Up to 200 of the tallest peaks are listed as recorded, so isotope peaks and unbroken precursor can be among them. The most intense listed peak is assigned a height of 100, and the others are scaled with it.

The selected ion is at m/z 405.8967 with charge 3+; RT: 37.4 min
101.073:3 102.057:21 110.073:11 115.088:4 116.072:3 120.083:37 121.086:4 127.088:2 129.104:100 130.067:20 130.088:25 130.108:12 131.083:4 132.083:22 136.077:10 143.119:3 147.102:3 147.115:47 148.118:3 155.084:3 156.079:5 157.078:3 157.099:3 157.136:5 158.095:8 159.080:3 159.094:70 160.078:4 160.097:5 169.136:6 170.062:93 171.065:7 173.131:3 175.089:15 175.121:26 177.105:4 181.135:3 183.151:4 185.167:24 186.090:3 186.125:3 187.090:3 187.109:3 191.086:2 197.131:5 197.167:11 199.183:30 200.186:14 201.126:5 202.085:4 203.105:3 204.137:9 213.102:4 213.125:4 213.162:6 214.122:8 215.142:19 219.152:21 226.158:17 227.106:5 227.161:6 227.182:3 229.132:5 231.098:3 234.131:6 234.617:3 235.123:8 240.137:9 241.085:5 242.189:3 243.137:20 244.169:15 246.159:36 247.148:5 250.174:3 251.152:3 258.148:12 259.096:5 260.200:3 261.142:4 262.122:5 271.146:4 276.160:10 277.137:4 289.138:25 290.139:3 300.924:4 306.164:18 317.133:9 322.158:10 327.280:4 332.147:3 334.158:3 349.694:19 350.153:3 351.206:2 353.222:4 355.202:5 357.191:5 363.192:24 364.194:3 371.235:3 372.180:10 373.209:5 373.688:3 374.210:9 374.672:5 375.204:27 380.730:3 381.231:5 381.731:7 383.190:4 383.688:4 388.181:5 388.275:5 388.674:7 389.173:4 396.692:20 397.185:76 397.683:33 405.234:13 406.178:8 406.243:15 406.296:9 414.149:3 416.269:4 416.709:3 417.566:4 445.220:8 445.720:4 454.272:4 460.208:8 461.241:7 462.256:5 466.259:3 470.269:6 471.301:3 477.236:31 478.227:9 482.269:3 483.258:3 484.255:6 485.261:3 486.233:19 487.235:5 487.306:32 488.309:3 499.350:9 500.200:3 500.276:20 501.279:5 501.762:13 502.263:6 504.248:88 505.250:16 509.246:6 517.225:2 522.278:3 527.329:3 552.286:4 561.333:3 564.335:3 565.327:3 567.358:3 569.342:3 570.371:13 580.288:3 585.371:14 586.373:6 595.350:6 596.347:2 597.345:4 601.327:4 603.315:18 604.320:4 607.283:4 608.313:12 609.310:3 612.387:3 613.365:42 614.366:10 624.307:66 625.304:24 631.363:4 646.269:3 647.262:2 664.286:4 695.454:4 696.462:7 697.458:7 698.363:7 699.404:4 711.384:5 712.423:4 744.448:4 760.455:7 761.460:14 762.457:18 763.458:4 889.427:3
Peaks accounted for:
175.12 → y1+ +R
246.16 → y2+ +A
375.20 → y3+ +E
504.25 → y4+ +E
603.32 → y5+ +V
242.19 → b2+ +KI
371.24 → b3+ +E
500.28 → b4+ +E
613.37 → b5+ +L
712.42 → b6+ +V
158.10 → y1-NH3+
229.13 → y2-NH3+
357.19 → y3-H2O+
486.23 → y4-H2O+
349.69 → y6-H2O++
353.22 → b3-H2O+
482.27 → b4-H2O+
483.26 → b4-NH3+
595.35 → b5-H2O+
585.37 → a5+
372.18 → internal IEE
102.06 → immonium E
487.24 → y4-H2O+ isotope
501.28 → b4+ isotope
505.25 → y4+ isotope
586.37 → a5+ isotope
604.32 → y5+ isotope
614.37 → b5+ isotope
Hits:
* KIEELVEEAR, high
Elemental formula: C52H90N14O19
Share of listed intensity explained: 20%
Bond coverage: 8 of 9
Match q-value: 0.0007

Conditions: Sample conditions: material: bacterial cells; medium: meat simulation medium; time: exponential growth phase. Protein cleavage by trypsin. The instrument in this experiment was Q Exactive HF-X; ions were fragmented by HCD.